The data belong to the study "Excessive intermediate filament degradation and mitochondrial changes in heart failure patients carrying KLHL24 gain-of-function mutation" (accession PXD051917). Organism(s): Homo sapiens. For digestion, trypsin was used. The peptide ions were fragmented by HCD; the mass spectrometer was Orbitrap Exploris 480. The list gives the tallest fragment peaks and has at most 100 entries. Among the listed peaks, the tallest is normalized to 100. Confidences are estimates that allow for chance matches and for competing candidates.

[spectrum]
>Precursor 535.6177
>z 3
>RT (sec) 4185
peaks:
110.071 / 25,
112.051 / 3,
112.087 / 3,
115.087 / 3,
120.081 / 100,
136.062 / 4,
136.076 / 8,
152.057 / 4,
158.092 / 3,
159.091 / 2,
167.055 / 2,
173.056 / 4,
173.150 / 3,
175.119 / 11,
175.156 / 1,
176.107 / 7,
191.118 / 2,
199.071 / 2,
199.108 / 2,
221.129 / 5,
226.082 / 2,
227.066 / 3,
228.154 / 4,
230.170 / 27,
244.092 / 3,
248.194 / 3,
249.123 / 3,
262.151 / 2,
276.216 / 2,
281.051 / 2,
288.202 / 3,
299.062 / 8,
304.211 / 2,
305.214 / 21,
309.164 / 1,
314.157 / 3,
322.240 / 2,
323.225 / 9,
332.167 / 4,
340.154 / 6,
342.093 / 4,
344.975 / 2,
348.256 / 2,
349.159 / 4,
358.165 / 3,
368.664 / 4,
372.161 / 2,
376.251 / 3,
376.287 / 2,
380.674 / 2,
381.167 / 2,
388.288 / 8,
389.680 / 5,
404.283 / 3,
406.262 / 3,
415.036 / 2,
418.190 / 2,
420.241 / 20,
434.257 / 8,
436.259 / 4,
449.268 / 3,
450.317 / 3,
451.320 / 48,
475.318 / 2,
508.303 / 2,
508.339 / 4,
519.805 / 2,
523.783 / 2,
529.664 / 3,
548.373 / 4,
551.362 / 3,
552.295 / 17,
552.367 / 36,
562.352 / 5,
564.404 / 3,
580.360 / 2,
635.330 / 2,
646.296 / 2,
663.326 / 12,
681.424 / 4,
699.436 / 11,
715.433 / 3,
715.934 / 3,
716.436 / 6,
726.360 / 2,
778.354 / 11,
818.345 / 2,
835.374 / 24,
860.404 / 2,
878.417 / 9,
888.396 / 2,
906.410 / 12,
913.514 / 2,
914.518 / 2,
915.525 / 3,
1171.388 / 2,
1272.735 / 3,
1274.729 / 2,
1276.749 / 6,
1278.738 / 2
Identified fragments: 451.320 y1 | 552.367 y2 | 699.436 y3 | 420.241 b1 | 663.326 b3 | 778.354 b4 | 835.374 b5 | 906.410 b6 | 681.424 y3-H2O | 646.296 b3-NH3 | 818.345 b5-NH3 | 888.396 b6-H2O | 635.330 a3 | 878.417 a6 | 173.056 internal DG | 221.129 internal FT-CO | 244.092 internal DQ | 249.123 internal FT | 120.081 Imm-F | 305.214 cleaved tag
Match: [TMTpro]-DDQDGAFTK[TMTpro]
Conf.: secure, 99%
Also possible: none found
Mods: a TMTpro tag on the N-terminus and a TMTpro tag on K9
Explained intensity: 51%
Cleavages seen: 7 of 8
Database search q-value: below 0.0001
Protein match: Bleomycin hydrolase (BLMH, Q13867)
Position in protein: 383-391
Order not fixed by the main ion series: D2-Q3